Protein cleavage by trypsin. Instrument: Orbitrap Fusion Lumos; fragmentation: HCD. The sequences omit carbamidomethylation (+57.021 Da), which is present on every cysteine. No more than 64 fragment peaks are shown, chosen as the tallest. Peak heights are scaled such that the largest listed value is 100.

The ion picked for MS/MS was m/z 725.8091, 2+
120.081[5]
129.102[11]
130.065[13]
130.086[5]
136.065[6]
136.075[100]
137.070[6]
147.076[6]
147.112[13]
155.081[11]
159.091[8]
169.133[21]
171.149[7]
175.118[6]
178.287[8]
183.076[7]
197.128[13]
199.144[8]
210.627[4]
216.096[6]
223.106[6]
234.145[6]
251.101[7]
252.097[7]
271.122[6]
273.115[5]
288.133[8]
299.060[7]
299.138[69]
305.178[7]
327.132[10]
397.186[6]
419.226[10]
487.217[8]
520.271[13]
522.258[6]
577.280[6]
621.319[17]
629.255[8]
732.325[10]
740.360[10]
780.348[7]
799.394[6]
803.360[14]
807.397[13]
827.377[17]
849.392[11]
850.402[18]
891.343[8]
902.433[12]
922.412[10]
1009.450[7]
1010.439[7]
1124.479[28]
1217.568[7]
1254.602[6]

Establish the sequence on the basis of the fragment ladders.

With a charge of 2+, the precursor at m/z 725.8091 amounts to 1449.604 Da as a neutral molecule.

y series, C-terminal end first, starting from the mass of water plus a proton (19.018):
y1 147.112: +128.094 = K
y2 234.145: +87.033 = S
y3 305.178: +71.033 = A
y4 419.226: +114.048 = N
y5 520.271: +101.045 = T
y6 621.319: +101.048 = T
y7 807.397: +186.078 = W
y8 922.412: +115.015 = D
y10 1124.479: +202.067 = a gap consistent with A + M, or D + S
Interval from the last y ion to the full peptide (MH+): 326.13 = perhaps Y + Y

Result: [gap 326.13][gap 202.067]DWTTNASK, incomplete where a mass is shown.

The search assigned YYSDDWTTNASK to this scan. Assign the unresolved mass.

The gap of 326.13 is YY, calculated 326.127.
The gap of 202.067 is SD, calculated 202.059.
Peptide mass: 1449.605 Da (calculated).

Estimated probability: 99%
Peak labels: 129.102 y1-H2O+, 130.086 y1-NH3+, 136.075 immonium Y, 147.112 y1+, 159.091 immonium W, 216.096 internal TN, 223.106 internal YS-CO, 234.145 y2+, 251.101 internal YS, 288.133 internal WT, 299.138 a2+, 305.178 y3+, 327.132 b2+, 419.226 y4+, 520.271 y5+, 621.319 y6+, 807.397 y7+, 922.412 y8+, 1124.479 y10+